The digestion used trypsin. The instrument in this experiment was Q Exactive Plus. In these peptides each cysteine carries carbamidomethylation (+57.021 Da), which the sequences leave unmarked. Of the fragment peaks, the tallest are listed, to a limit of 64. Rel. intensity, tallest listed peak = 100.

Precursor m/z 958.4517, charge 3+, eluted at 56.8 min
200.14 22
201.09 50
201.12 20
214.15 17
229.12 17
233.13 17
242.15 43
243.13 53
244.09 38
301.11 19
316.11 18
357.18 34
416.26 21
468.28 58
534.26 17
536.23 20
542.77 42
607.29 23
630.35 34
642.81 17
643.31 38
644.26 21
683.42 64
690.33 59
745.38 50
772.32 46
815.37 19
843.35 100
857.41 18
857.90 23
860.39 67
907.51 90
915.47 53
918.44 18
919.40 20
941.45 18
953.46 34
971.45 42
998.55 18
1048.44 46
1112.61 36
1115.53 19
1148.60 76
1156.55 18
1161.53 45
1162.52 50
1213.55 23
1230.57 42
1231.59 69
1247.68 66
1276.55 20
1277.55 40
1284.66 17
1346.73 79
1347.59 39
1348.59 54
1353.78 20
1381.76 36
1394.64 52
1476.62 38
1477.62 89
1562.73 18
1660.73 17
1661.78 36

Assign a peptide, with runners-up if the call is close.
NREDEQAKLEAIEADLENDNSWQR
Match confidence: 99%
Close rivals: none in contention

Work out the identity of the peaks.
internal-EAD = 316.11, internal-LEN = 357.18, b9-NH3++ = 534.26, b9++ = 542.77, b10++ = 607.29, b11++ = 642.81, b5 = 644.26, y5 = 690.33, b6 = 772.32, a7 = 815.37, b7 = 843.35, y7 = 919.40, b8 = 971.45, y8 = 1048.44, y19++ = 1115.53, y9 = 1161.53, y9 M+1 = 1162.52, y10 = 1276.55, b22-NH3++ = 1277.55, y11 = 1347.59, y11 M+1 = 1348.59, y12 = 1476.62, y14 = 1660.73

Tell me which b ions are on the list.
b5, b6, b7, b8, b9, b10 and b11.

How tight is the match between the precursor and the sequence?
The theoretical m/z is 958.4481, which gives an error of +3.8 ppm.

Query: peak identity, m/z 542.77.
For m/z 542.77, the assignment is b9++: the first 9 residues (NREDEQAKL), charge 2+.